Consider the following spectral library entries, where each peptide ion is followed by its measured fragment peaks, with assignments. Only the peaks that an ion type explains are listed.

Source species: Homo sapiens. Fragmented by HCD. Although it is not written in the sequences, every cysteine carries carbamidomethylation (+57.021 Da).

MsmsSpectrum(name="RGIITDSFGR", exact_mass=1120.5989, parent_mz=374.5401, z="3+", peaks=[(120.0812,0.20,"Imm-F"),(157.1084,0.02,"y1-H2O"),(158.0926,0.06,"y1-NH3"),(175.0718,0.03,"DS-CO internal"),(175.1189,0.16,"y1"),(189.0865,0.02,"TD-CO internal"),(197.1034,0.06,"b2-NH3"),(199.0717,0.02,"TD-H2O internal"),(203.0665,0.03,"DS internal"),(207.1126,0.16,"SF-CO internal"),(214.1300,0.06,"b2"),(215.1134,0.11,"y2-NH3"),(217.0822,0.14,"TD internal"),(232.1405,0.43,"y2"),(235.1077,0.02,"SF internal"),(282.1304,0.01,"y5-H2O^2"),(299.2191,0.40,"a3"),(327.2140,0.95,"b3"),(361.1990,0.02,"y3-H2O"),(379.2093,0.50,"y3"),(412.3036,0.47,"a4"),(440.2986,1.00,"b4"),(448.2300,0.03,"y4-H2O"),(466.2414,0.84,"y4"),(523.3394,0.16,"b5-H2O"),(541.3439,0.13,"b5"),(563.2578,0.21,"y5-H2O"),(581.2689,0.51,"y5"),(656.3743,0.21,"b6"),(664.3080,0.15,"y6-H2O"),(682.3161,0.17,"y6")])
How sure: confident, 99%

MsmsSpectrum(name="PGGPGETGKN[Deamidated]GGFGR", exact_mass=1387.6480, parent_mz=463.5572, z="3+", peaks=[(120.0804,0.06,"Imm-F"),(127.0863,0.20,"a2"),(155.0812,0.39,"b2"),(158.0923,0.05,"y1-NH3"),(175.1186,0.18,"y1"),(186.1232,0.20,"GK internal"),(212.1024,0.22,"b3"),(215.1131,0.05,"y2-NH3"),(232.1398,0.04,"y2"),(269.1240,0.08,"GGPG internal"),(284.1234,0.25,"PGE internal"),(288.1176,0.04,"GET internal"),(341.1453,0.06,"GPGE internal"),(366.1763,0.11,"b5"),(368.6900,0.05,"y7^2"),(379.2078,0.05,"y3"),(385.1705,0.06,"PGET internal"),(436.2302,0.09,"y4"),(447.7230,0.06,"y9^2"),(467.2210,0.04,"a6"),(493.2502,0.89,"y5"),(495.2180,0.11,"b6"),(540.7539,0.10,"y11^2"),(580.2738,0.06,"y12-H2O^2"),(589.2820,0.25,"y12^2"),(591.2501,0.12,"y6-NH3"),(608.2769,1.00,"y6"),(617.7936,0.07,"y13^2"),(637.2983,0.06,"y14-H2O^2"),(637.7916,0.04,"y14-NH3^2"),(646.3016,0.27,"y14^2"),(736.3710,0.07,"y7"),(793.3929,0.24,"y8"),(894.4405,0.21,"y9")])
How sure: confident, 99%